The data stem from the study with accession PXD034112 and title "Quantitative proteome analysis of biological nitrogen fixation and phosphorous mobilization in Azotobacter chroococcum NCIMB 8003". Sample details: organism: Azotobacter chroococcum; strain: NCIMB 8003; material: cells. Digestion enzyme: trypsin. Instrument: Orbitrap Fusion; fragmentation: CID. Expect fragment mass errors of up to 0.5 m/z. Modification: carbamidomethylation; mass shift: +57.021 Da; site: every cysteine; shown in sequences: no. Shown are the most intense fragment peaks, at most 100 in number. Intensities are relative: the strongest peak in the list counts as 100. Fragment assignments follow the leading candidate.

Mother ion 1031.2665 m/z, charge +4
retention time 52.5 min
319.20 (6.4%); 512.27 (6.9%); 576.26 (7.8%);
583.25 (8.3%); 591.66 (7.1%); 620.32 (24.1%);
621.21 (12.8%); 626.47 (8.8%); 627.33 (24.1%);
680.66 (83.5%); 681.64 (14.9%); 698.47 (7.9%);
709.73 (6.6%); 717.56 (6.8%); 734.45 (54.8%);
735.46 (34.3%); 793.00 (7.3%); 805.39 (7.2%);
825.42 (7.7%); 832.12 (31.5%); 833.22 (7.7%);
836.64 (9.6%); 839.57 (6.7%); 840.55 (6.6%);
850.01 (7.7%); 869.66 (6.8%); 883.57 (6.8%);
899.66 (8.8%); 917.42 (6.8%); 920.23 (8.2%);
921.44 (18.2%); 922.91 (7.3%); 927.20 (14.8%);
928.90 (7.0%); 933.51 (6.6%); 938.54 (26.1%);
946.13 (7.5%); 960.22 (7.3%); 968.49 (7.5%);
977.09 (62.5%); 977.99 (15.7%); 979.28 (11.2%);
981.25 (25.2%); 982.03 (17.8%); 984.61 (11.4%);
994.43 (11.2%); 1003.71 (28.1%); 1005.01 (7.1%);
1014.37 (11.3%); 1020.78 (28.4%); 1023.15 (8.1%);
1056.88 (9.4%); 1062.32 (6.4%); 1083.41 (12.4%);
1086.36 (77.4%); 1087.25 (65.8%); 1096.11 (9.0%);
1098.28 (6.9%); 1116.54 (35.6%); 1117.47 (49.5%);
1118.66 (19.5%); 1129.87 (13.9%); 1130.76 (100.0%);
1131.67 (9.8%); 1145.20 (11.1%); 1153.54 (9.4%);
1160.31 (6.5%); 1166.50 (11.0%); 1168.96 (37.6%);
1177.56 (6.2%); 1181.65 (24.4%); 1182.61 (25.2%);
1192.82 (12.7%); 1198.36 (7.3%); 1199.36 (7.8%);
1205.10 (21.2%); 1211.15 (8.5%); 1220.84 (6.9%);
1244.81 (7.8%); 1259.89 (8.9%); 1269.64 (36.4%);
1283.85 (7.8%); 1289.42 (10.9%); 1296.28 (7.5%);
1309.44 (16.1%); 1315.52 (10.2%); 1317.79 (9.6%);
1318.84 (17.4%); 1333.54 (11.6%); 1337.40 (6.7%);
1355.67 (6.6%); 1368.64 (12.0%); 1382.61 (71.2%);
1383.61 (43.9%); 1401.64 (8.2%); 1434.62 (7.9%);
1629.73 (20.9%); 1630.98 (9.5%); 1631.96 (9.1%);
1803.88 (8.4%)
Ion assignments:
319.20  y3+
620.32  y6+
734.45  y7+
1116.54  y11+
883.57  y17++
1083.41  y21++
832.12  y24+++
981.25  y28+++
512.27  b5+
627.33  b6+
839.57  b8+
938.54  b9+
1181.65  b11+
1401.64  b13+
1629.73  b15+
979.28  b18++
1086.36  b20++
1129.87  b21++
1317.79  b25++
1382.61  b26++
698.47  a7+
1289.42  b24++ or y36+++
621.21  y6+ iso1
Assignment: ANAVRDVLVNEYGVEGNRVDSVGYGESRPVADNATESGR, probability 99%
Formula: C171H273N55O64; Intensity explained: 30%; Backbone bonds with an ion: 17 of 38; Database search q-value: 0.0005; Observed mass: 4121.037 Da